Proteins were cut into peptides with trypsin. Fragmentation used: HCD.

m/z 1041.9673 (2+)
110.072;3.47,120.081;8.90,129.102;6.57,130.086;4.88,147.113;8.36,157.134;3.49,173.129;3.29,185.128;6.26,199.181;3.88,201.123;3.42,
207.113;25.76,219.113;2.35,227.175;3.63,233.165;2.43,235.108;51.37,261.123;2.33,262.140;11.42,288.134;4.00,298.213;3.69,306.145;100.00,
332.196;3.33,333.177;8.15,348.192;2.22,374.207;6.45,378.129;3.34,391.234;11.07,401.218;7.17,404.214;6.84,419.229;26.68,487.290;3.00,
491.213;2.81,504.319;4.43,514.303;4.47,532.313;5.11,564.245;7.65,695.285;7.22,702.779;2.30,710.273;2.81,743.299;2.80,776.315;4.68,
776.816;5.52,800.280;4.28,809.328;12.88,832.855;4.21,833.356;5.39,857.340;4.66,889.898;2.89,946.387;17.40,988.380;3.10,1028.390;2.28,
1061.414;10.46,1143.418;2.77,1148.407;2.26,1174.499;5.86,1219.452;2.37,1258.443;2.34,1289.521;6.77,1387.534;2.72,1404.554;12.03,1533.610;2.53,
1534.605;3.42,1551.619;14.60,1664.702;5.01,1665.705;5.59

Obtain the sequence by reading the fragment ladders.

The precursor appears at m/z 1041.9673 with charge 2+; its neutral mass is 2081.920 Da.

y series, reading in from the C-terminus, initial value water plus a proton (19.018):
y1 147.113: +128.095 = K
y2 262.140: +115.027 = D
y3 333.177: +71.037 = A
y4 404.214: +71.037 = A
y5 564.245: +160.031 = C(+57.02)
y6 695.285: +131.040 = M
y7 809.328: +114.043 = N
y8 946.387: +137.059 = H
y9 1061.414: +115.027 = D
y10 1174.499: +113.085 = L/I
y11 1289.521: +115.022 = D
y12 1404.554: +115.033 = D
y13 1551.619: +147.065 = F
y14 1664.702: +113.083 = L/I
Spacing between the final y ion and MH+: 418.23 = an unresolved gap

Take a proton (1.007) as the start and read the b series from the N-terminus:
b2 235.108: +234.101 = tentatively A + Y, or F + S, or H + P, order unknown
b3 306.145: +71.037 = A
b4 419.229: +113.084 = L/I
b5 532.313: +113.084 = L/I

Combined: <234.101>ALLFDDLDHNMC(cam)AADK. These steps give only the mass of each gap. Read L as L or I.

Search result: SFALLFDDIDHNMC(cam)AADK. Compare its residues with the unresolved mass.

234.101 = SF (calculated 234.100)
Its calculated mass is 2081.919 Da, and the precursor gives 2081.920.

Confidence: very strong, 99%
Peak labels:
| m/z | ion |
|---|---|
| 110.072 | immonium H |
| 120.081 | immonium F |
| 129.102 | y1-H2O |
| 130.086 | y1-NH3 |
| 147.113 | y1 |
| 157.134 | internal-AL-CO |
| 185.128 | internal-AL |
| 199.181 | internal-LL-CO |
| 207.113 | a2 |
| 219.113 | internal-FA |
| 227.175 | internal-LL |
| 235.108 | b2 |
| 262.140 | y2 |
| 288.134 | b3-H2O |
| 298.213 | internal-ALL |
| 306.145 | b3 |
| 332.196 | internal-FAL |
| 333.177 | y3 |
| 378.129 | internal-FDD |
| 391.234 | a4 |
| 401.218 | b4-H2O |
| 404.214 | y4 |
| 419.229 | b4 |
| 491.213 | internal-LFDD |
| 504.319 | a5 |
| 514.303 | b5-H2O |
| 532.313 | b5 |
| 564.245 | y5 |
| 695.285 | y6 |
| 702.779 | y12++ |
| 776.315 | y13++ |
| 776.816 | y13++ isotope |
| 809.328 | y7 |
| 832.855 | y14++ |
| 833.356 | y14++ isotope |
| 946.387 | y8 |
| 1061.414 | y9 |
| 1174.499 | y10 |
| 1289.521 | y11 |
| 1387.534 | y12-NH3 |
| 1404.554 | y12 |
| 1533.610 | y13-H2O |
| 1534.605 | y13-NH3 |
| 1551.619 | y13 |
| 1664.702 | y14 |
| 1665.705 | y14 isotope |